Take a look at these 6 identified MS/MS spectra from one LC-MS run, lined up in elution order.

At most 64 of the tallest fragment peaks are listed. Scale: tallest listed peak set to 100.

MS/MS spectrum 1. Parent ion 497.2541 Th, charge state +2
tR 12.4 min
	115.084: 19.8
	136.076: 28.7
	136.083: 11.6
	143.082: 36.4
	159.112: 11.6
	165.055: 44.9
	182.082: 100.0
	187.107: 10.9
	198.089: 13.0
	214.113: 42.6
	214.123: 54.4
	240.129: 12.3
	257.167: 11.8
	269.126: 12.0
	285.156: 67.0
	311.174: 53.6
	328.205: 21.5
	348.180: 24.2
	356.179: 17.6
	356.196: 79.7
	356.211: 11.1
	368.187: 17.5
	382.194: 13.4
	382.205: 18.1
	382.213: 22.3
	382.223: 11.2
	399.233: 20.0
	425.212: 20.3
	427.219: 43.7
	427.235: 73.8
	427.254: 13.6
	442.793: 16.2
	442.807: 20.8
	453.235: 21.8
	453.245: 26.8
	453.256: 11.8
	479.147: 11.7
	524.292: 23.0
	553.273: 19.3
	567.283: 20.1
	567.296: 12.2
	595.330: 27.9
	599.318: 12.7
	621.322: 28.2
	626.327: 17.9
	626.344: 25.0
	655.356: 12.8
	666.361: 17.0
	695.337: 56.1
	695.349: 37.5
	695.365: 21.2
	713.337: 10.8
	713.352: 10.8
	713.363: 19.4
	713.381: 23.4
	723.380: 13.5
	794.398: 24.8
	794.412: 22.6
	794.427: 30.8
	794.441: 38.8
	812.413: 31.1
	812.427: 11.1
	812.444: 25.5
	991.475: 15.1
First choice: AAAAAAAQSVY 95%
Mods: none
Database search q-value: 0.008
Fragment ions:
	115.084: 19.8 ?
	136.076: 28.7 imm Y
	136.083: 11.6 ?
	143.082: 36.4 b2
	159.112: 11.6 ?
	165.055: 44.9 ?
	182.082: 100.0 y1
	187.107: 10.9 ?
	198.089: 13.0 ?
	214.113: 42.6 ?
	214.123: 54.4 b3
	240.129: 12.3 ?
	257.167: 11.8 ?
	269.126: 12.0 ?
	285.156: 67.0 b4
	311.174: 53.6 ?
	328.205: 21.5 ?
	348.180: 24.2 ?
	356.179: 17.6 ?
	356.196: 79.7 b5
	356.211: 11.1 ?
	368.187: 17.5 y3
	382.194: 13.4 ?
	382.205: 18.1 ?
	382.213: 22.3 ?
	382.223: 11.2 ?
	399.233: 20.0 ?
	425.212: 20.3 ?
	427.219: 43.7 ?
	427.235: 73.8 b6
	427.254: 13.6 ?
	442.793: 16.2 ?
	442.807: 20.8 ?
	453.235: 21.8 ?
	453.245: 26.8 ?
	453.256: 11.8 ?
	479.147: 11.7 ?
	524.292: 23.0 ?
	553.273: 19.3 ?
	567.283: 20.1 y5
	567.296: 12.2 ?
	595.330: 27.9 ?
	599.318: 12.7 ?
	621.322: 28.2 ?
	626.327: 17.9 b8
	626.344: 25.0 ?
	655.356: 12.8 ?
	666.361: 17.0 ?
	695.337: 56.1 ?
	695.349: 37.5 b9-H2O
	695.365: 21.2 ?
	713.337: 10.8 ?
	713.352: 10.8 ?
	713.363: 19.4 b9
	713.381: 23.4 ?
	723.380: 13.5 ?
	794.398: 24.8 ?
	794.412: 22.6 b10-H2O
	794.427: 30.8 ?
	794.441: 38.8 ?
	812.413: 31.1 ?
	812.427: 11.1 b10
	812.444: 25.5 ?
	991.475: 15.1 ?

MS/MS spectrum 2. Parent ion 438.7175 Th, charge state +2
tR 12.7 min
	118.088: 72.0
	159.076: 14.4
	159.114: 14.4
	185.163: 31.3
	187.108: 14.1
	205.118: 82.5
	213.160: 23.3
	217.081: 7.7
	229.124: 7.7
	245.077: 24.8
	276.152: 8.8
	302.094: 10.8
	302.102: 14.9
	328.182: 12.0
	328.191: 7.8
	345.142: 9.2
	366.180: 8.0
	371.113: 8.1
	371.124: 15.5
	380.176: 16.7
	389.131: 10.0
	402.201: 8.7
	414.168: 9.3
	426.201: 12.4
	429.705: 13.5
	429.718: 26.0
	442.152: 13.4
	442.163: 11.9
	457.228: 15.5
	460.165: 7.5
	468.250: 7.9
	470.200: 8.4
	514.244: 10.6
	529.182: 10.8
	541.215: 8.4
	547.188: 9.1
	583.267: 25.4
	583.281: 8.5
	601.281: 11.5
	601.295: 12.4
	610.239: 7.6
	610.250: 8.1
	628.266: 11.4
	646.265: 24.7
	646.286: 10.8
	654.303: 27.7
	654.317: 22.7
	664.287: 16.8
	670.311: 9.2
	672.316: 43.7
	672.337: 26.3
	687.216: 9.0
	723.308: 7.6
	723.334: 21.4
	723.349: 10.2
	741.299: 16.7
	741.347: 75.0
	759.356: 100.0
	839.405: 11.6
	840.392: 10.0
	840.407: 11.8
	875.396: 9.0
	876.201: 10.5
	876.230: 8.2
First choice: VLDEGSASV 95%
Mods: none
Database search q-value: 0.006
Fragment ions:
	118.088: 72.0 y1
	159.076: 14.4 int. SA
	159.114: 14.4 ?
	185.163: 31.3 a2
	187.108: 14.1 y2-H2O
	205.118: 82.5 y2
	213.160: 23.3 b2
	217.081: 7.7 int. DE-CO
	229.124: 7.7 ?
	245.077: 24.8 int. DE
	276.152: 8.8 y3
	302.094: 10.8 ?
	302.102: 14.9 ?
	328.182: 12.0 ?
	328.191: 7.8 b3
	345.142: 9.2 int. EGSA
	366.180: 8.0 ?
	371.113: 8.1 ?
	371.124: 15.5 ?
	380.176: 16.7 ?
	389.131: 10.0 int. DEGS
	402.201: 8.7 y5-H2O
	414.168: 9.3 ?
	426.201: 12.4 ?
	429.705: 13.5 ?
	429.718: 26.0 precursor-H2O²⁺
	442.152: 13.4 ?
	442.163: 11.9 ?
	457.228: 15.5 b4
	460.165: 7.5 ?
	468.250: 7.9 ?
	470.200: 8.4 ?
	514.244: 10.6 b5
	529.182: 10.8 ?
	541.215: 8.4 ?
	547.188: 9.1 ?
	583.267: 25.4 b6-H2O
	583.281: 8.5 ?
	601.281: 11.5 b6
	601.295: 12.4 ?
	610.239: 7.6 ?
	610.250: 8.1 ?
	628.266: 11.4 ?
	646.265: 24.7 y7-H2O
	646.286: 10.8 ?
	654.303: 27.7 b7-H2O
	654.317: 22.7 ?
	664.287: 16.8 y7
	670.311: 9.2 ?
	672.316: 43.7 b7
	672.337: 26.3 ?
	687.216: 9.0 ?
	723.308: 7.6 ?
	723.334: 21.4 ?
	723.349: 10.2 ?
	741.299: 16.7 ?
	741.347: 75.0 b8-H2O
	759.356: 100.0 b8
	839.405: 11.6 ?
	840.392: 10.0 ?
	840.407: 11.8 ?
	875.396: 9.0 ?
	876.201: 10.5 ?
	876.230: 8.2 ?

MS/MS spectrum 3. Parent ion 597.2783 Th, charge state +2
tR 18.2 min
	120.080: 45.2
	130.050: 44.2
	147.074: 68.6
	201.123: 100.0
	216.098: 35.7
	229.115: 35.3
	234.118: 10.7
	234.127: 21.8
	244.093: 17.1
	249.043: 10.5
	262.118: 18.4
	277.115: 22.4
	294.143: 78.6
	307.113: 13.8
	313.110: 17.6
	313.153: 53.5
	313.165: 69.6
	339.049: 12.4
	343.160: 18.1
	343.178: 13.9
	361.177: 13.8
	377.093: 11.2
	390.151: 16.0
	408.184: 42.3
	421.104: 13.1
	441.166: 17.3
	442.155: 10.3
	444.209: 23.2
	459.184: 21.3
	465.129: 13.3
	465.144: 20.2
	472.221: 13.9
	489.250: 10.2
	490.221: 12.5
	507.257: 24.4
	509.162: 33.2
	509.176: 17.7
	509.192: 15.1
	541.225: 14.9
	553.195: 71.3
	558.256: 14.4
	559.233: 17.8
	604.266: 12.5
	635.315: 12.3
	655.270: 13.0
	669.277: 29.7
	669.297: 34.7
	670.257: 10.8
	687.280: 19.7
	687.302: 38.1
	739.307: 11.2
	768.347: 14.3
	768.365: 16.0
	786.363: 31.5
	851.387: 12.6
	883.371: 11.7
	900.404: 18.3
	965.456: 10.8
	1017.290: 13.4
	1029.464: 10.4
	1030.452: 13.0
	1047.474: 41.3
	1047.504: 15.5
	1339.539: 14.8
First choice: DINTDGAVNFQ 99%
Mods: none
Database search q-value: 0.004
Fragment ions:
	120.080: 45.2 imm F
	130.050: 44.2 y1-NH3
	147.074: 68.6 y1
	201.123: 100.0 a2
	216.098: 35.7 int. NT
	229.115: 35.3 b2
	234.118: 10.7 ?
	234.127: 21.8 ?
	244.093: 17.1 int. DGA
	249.043: 10.5 ?
	262.118: 18.4 int. NF
	277.115: 22.4 y2-NH3
	294.143: 78.6 y2
	307.113: 13.8 ?
	313.110: 17.6 ?
	313.153: 53.5 ?
	313.165: 69.6 ?
	339.049: 12.4 ?
	343.160: 18.1 b3
	343.178: 13.9 ?
	361.177: 13.8 ?
	377.093: 11.2 ?
	390.151: 16.0 ?
	408.184: 42.3 y3
	421.104: 13.1 ?
	441.166: 17.3 ?
	442.155: 10.3 ?
	444.209: 23.2 b4
	459.184: 21.3 ?
	465.129: 13.3 ?
	465.144: 20.2 ?
	472.221: 13.9 ?
	489.250: 10.2 ?
	490.221: 12.5 y4-NH3
	507.257: 24.4 y4
	509.162: 33.2 ?
	509.176: 17.7 ?
	509.192: 15.1 ?
	541.225: 14.9 b5-H2O
	553.195: 71.3 ?
	558.256: 14.4 ?
	559.233: 17.8 b5
	604.266: 12.5 ?
	635.315: 12.3 y6
	655.270: 13.0 ?
	669.277: 29.7 b7-H2O
	669.297: 34.7 ?
	670.257: 10.8 b7-NH3
	687.280: 19.7 ?
	687.302: 38.1 b7
	739.307: 11.2 ?
	768.347: 14.3 b8-H2O
	768.365: 16.0 ?
	786.363: 31.5 b8
	851.387: 12.6 y8
	883.371: 11.7 b9-NH3
	900.404: 18.3 b9
	965.456: 10.8 ?
	1017.290: 13.4 ?
	1029.464: 10.4 b10-H2O
	1030.452: 13.0 b10-NH3
	1047.474: 41.3 b10
	1047.504: 15.5 ?
	1339.539: 14.8 ?

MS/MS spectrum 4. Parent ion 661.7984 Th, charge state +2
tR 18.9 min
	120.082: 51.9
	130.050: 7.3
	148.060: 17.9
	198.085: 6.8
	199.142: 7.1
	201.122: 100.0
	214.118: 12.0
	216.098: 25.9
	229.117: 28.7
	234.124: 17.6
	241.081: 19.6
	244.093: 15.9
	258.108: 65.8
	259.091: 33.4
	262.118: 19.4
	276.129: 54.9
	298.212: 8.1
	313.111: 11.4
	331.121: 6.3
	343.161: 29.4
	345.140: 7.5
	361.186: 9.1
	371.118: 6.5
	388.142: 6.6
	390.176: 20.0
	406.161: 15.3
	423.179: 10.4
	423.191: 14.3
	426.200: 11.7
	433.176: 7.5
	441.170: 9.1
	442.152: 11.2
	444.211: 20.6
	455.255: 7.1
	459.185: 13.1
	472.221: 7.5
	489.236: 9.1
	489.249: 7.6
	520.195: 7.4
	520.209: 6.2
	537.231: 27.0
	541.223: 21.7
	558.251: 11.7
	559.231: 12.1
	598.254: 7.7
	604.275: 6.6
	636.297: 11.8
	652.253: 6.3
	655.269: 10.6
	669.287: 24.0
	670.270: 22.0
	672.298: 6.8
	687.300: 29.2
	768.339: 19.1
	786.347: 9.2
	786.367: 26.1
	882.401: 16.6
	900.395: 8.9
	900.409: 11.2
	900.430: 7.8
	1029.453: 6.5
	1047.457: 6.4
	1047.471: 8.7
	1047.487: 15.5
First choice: DINTDGAVNFQE 99%
Mods: none
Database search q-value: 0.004
Fragment ions:
	120.082: 51.9 imm F
	130.050: 7.3 y1-H2O
	148.060: 17.9 y1
	198.085: 6.8 ?
	199.142: 7.1 ?
	201.122: 100.0 a2
	214.118: 12.0 int. VN
	216.098: 25.9 int. NT
	229.117: 28.7 b2
	234.124: 17.6 int. NF-CO
	241.081: 19.6 ?
	244.093: 15.9 int. DGA
	258.108: 65.8 y2-H2O
	259.091: 33.4 y2-NH3
	262.118: 19.4 int. NF
	276.129: 54.9 ?
	298.212: 8.1 ?
	313.111: 11.4 ?
	331.121: 6.3 ?
	343.161: 29.4 b3
	345.140: 7.5 int. TDGA
	361.186: 9.1 int. VNF
	371.118: 6.5 ?
	388.142: 6.6 ?
	390.176: 20.0 int. NFQ
	406.161: 15.3 y3-NH3
	423.179: 10.4 ?
	423.191: 14.3 y3
	426.200: 11.7 b4-H2O
	433.176: 7.5 ?
	441.170: 9.1 ?
	442.152: 11.2 ?
	444.211: 20.6 b4
	455.255: 7.1 ?
	459.185: 13.1 ?
	472.221: 7.5 ?
	489.236: 9.1 ?
	489.249: 7.6 int. VNFQ
	520.195: 7.4 ?
	520.209: 6.2 y4-NH3
	537.231: 27.0 y4
	541.223: 21.7 b5-H2O
	558.251: 11.7 ?
	559.231: 12.1 b5
	598.254: 7.7 b6-H2O
	604.275: 6.6 ?
	636.297: 11.8 y5
	652.253: 6.3 ?
	655.269: 10.6 ?
	669.287: 24.0 b7-H2O
	670.270: 22.0 b7-NH3
	672.298: 6.8 ?
	687.300: 29.2 b7
	768.339: 19.1 b8-H2O
	786.347: 9.2 ?
	786.367: 26.1 b8
	882.401: 16.6 b9-H2O
	900.395: 8.9 ?
	900.409: 11.2 b9
	900.430: 7.8 ?
	1029.453: 6.5 b10-H2O
	1047.457: 6.4 ?
	1047.471: 8.7 b10
	1047.487: 15.5 ?

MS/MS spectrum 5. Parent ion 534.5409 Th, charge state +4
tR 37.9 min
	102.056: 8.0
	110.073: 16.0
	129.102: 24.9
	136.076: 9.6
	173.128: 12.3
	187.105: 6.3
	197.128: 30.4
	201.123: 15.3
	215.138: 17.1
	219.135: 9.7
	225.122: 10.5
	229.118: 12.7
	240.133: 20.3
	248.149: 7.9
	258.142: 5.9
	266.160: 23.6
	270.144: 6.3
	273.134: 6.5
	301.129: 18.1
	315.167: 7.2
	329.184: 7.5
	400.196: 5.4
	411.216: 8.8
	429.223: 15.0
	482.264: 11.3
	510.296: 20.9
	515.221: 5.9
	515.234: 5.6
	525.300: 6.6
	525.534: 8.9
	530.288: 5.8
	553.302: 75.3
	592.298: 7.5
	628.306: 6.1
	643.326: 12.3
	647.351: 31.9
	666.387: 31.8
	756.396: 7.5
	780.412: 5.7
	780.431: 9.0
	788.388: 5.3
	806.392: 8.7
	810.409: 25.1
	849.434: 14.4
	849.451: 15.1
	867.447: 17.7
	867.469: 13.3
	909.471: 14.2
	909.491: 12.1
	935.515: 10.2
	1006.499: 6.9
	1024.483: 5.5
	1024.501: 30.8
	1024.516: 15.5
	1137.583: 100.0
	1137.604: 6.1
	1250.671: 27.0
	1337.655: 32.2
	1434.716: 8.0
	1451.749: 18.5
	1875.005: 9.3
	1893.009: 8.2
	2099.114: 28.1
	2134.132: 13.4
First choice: ELEKALNSIIDVYHKYSL 99%
Mods: none
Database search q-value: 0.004
Fragment ions:
	102.056: 8.0 a1
	110.073: 16.0 imm H
	129.102: 24.9 ?
	136.076: 9.6 imm Y
	173.128: 12.3 ?
	187.105: 6.3 ?
	197.128: 30.4 ?
	201.123: 15.3 y2-H2O
	215.138: 17.1 a2
	219.135: 9.7 y2
	225.122: 10.5 b2-H2O
	229.118: 12.7 int. ID
	240.133: 20.3 ?
	248.149: 7.9 ?
	258.142: 5.9 ?
	266.160: 23.6 int. HK
	270.144: 6.3 ?
	273.134: 6.5 int. YH-CO
	301.129: 18.1 int. YH
	315.167: 7.2 int. LNS
	329.184: 7.5 int. EKA
	400.196: 5.4 int. VYH
	411.216: 8.8 ?
	429.223: 15.0 int. YHK
	482.264: 11.3 b4-H2O
	510.296: 20.9 y4
	515.221: 5.9 ?
	515.234: 5.6 ?
	525.300: 6.6 ?
	525.534: 8.9 ?
	530.288: 5.8 precursor-NH3⁴⁺
	553.302: 75.3 b5-H2O
	592.298: 7.5 ?
	628.306: 6.1 ?
	643.326: 12.3 ?
	647.351: 31.9 y5
	666.387: 31.8 b6-H2O
	756.396: 7.5 ?
	780.412: 5.7 ?
	780.431: 9.0 b7-H2O
	788.388: 5.3 ?
	806.392: 8.7 ?
	810.409: 25.1 y6
	849.434: 14.4 ?
	849.451: 15.1 ?
	867.447: 17.7 b8-H2O
	867.469: 13.3 ?
	909.471: 14.2 ?
	909.491: 12.1 y7
	935.515: 10.2 ?
	1006.499: 6.9 y8-H2O
	1024.483: 5.5 ?
	1024.501: 30.8 ?
	1024.516: 15.5 y8
	1137.583: 100.0 ?
	1137.604: 6.1 y9
	1250.671: 27.0 y10
	1337.655: 32.2 ?
	1434.716: 8.0 y12-NH3
	1451.749: 18.5 y12
	1875.005: 9.3 y16-H2O
	1893.009: 8.2 y16
	2099.114: 28.1 ?
	2134.132: 13.4 ?

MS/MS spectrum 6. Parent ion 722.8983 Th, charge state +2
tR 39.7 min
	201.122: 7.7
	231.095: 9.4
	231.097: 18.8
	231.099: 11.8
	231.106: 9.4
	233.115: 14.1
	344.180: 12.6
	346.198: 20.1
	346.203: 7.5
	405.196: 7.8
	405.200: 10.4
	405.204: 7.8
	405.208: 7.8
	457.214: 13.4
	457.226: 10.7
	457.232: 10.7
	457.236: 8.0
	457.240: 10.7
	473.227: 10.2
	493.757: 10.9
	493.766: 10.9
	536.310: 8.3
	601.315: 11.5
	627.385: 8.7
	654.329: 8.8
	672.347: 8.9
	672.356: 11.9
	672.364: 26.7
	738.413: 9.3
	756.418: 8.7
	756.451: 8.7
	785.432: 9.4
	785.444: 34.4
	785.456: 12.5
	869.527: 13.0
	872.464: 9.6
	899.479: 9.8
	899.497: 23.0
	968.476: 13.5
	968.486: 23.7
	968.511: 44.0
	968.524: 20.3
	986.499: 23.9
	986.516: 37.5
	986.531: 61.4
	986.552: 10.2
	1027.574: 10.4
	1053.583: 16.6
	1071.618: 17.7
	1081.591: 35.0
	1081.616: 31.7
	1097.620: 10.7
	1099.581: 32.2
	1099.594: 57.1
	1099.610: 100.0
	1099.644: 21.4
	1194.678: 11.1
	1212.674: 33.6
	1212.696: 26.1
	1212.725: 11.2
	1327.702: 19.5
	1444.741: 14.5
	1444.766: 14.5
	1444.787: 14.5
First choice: TELEKALNSIIDV 99%
Mods: none
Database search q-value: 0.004
Fragment ions:
	201.122: 7.7 ?
	231.095: 9.4 ?
	231.097: 18.8 b2
	231.099: 11.8 ?
	231.106: 9.4 ?
	233.115: 14.1 y2
	344.180: 12.6 b3
	346.198: 20.1 y3
	346.203: 7.5 ?
	405.196: 7.8 ?
	405.200: 10.4 ?
	405.204: 7.8 ?
	405.208: 7.8 ?
	457.214: 13.4 ?
	457.226: 10.7 ?
	457.232: 10.7 ?
	457.236: 8.0 ?
	457.240: 10.7 ?
	473.227: 10.2 b4
	493.757: 10.9 b9²⁺
	493.766: 10.9 ?
	536.310: 8.3 ?
	601.315: 11.5 b5
	627.385: 8.7 ?
	654.329: 8.8 ?
	672.347: 8.9 ?
	672.356: 11.9 b6
	672.364: 26.7 y12²⁺
	738.413: 9.3 ?
	756.418: 8.7 y7-NH3
	756.451: 8.7 ?
	785.432: 9.4 ?
	785.444: 34.4 b7
	785.456: 12.5 ?
	869.527: 13.0 ?
	872.464: 9.6 ?
	899.479: 9.8 b8
	899.497: 23.0 ?
	968.476: 13.5 ?
	968.486: 23.7 ?
	968.511: 44.0 b9-H2O
	968.524: 20.3 ?
	986.499: 23.9 ?
	986.516: 37.5 b9
	986.531: 61.4 ?
	986.552: 10.2 ?
	1027.574: 10.4 ?
	1053.583: 16.6 ?
	1071.618: 17.7 ?
	1081.591: 35.0 b10-H2O
	1081.616: 31.7 ?
	1097.620: 10.7 ?
	1099.581: 32.2 ?
	1099.594: 57.1 b10
	1099.610: 100.0 ?
	1099.644: 21.4 ?
	1194.678: 11.1 b11-H2O
	1212.674: 33.6 b11
	1212.696: 26.1 ?
	1212.725: 11.2 ?
	1327.702: 19.5 b12
	1444.741: 14.5 ?
	1444.766: 14.5 ?
	1444.787: 14.5 precursor

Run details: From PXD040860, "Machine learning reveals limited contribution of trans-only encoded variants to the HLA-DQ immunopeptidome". Taxon: Homo sapiens. No digest: the peptides were measured without adding a protease. The measurements were made on TripleTOF 5600.